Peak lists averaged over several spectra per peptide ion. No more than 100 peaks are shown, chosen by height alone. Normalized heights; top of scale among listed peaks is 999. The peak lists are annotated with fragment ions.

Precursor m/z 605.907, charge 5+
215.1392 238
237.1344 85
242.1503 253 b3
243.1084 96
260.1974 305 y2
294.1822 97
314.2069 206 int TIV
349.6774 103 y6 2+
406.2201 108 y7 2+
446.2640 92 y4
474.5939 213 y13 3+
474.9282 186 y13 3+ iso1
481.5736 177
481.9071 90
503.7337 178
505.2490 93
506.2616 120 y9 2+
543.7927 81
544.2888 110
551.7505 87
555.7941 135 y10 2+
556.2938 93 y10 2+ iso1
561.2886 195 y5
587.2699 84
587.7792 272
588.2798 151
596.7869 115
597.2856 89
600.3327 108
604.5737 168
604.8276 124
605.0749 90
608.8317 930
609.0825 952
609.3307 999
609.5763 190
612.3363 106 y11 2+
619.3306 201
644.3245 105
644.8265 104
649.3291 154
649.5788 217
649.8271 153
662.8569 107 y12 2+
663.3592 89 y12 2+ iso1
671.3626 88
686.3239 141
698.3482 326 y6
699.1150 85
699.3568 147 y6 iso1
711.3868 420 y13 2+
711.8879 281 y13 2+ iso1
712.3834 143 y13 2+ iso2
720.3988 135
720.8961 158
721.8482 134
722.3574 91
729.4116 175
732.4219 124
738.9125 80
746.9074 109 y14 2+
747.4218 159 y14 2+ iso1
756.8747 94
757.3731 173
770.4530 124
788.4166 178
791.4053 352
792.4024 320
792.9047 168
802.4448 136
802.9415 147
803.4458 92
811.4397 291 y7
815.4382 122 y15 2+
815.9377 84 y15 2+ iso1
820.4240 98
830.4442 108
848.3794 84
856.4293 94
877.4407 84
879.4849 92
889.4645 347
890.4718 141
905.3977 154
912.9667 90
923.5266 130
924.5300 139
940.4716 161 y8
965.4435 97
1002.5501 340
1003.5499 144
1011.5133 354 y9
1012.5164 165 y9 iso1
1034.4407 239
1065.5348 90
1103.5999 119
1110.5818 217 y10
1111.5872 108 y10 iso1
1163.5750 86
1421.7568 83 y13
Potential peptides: {"AAVVHSGGM(carb)DEVSLHAPTIVAELHDGEIK": "confident"}
Elemental formula: C130H209N37O44S
Monoisotopic mass: 3024.4975 Da
Bond coverage: 14 of 28
Protein: Bifunctional protein TrpGD (trpGD, P00904)
Protein positions: 413-441
Species: Escherichia coli

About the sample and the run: The biological material was derived from Escherichia coli. How were the ions fragmented? By HCD.